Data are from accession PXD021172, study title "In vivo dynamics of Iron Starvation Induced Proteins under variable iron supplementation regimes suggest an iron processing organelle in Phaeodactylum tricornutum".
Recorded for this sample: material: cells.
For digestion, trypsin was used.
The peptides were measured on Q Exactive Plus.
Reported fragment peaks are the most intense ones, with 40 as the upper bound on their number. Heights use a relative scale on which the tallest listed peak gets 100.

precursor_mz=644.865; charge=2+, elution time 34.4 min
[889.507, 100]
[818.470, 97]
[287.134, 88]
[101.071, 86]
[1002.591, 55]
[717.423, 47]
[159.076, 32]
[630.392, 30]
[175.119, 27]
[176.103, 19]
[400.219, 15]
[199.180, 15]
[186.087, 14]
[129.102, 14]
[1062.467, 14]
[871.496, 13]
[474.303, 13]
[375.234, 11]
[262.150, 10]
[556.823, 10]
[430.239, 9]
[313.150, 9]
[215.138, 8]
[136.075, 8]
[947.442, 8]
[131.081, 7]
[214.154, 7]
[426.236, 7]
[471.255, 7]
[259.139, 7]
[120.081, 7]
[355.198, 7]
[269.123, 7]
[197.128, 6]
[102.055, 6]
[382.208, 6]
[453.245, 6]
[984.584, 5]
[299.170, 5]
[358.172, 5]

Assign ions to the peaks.
m/z 175.119: y1
m/z 262.150: y2
m/z 375.234: y3
m/z 474.303: y4
m/z 630.392: y6
m/z 717.423: y7
m/z 818.470: y8
m/z 889.507: y9
m/z 1002.591: y10
m/z 159.076: b2
m/z 287.134: b3
m/z 400.219: b4
m/z 471.255: b5
m/z 871.496: y9-H2O
m/z 984.584: y10-H2O
m/z 556.823: y11-H2O^2
m/z 269.123: b3-H2O
m/z 382.208: b4-H2O
m/z 453.245: b5-H2O
m/z 131.081: a2
m/z 259.139: a3
m/z 186.087: GQ internal
m/z 299.170: GQL internal
m/z 101.071: immonium Q

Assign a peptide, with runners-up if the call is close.
1) TGQLATSGVVLSR [0.99]